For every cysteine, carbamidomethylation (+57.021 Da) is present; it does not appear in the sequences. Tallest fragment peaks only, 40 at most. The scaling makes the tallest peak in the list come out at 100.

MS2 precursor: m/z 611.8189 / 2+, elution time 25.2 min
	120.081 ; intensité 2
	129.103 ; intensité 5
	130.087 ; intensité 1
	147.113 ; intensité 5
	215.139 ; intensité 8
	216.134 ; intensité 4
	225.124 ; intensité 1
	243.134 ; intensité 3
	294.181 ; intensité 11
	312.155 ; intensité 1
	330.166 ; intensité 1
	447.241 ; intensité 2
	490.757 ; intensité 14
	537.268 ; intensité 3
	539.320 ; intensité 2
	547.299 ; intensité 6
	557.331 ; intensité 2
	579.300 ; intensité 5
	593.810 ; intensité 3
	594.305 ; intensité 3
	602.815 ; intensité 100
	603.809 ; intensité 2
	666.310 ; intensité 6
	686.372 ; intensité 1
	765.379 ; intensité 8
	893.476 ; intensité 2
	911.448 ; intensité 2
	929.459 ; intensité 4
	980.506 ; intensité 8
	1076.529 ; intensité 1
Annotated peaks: 120.081 imm(F), 129.103 y1-18, 130.087 y1-17, 147.113 y1, 215.139 a2, 216.134 internal SK, 225.124 b2-18, 243.134 b2, 294.181 y2, 312.155 b3-18, 330.166 b3, 447.241 y7^2, 490.757 y8^2, 537.268 y4, 539.320 b5-18, 547.299 y9^2, 557.331 b5, 602.815 p-18^2, 666.310 y5, 686.372 b6, 765.379 y6, 893.476 y7, 911.448 b8-18, 929.459 b8, 980.506 y8, 1076.529 b9
Best hit: ELSKVENEFK (almost certain)
Mods: none | Molecular formula: C54H87N13O19 | Theoretical neutral mass: 1221.6241 Da | Precursor mass error: -0.7 ppm | Intensity explained: 94% | Measured neutral mass: 1221.623 Da | Stretches of unproven order: N7-E8

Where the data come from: Sample details: run type: standard. These are HCD spectra. Origin: chemical peptide synthesis.